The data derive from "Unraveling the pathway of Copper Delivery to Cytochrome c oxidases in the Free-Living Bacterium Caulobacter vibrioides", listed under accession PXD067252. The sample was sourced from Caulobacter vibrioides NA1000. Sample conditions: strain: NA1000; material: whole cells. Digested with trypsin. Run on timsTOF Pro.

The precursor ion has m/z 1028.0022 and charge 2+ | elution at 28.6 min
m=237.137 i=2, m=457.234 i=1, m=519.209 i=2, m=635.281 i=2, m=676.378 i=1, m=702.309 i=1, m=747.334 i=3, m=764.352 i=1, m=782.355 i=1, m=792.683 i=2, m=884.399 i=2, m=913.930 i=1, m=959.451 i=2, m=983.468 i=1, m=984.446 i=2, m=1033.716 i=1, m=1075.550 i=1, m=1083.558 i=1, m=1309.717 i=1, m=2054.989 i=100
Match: MVSAEASAHVVPLENGGGSSR
Assignment confidence: 0.60
Next best: something unlisted (prob. 0.40)
Labelled peaks: 2054.989: prec, 747.334: b8, 884.399: b9, 983.468: b10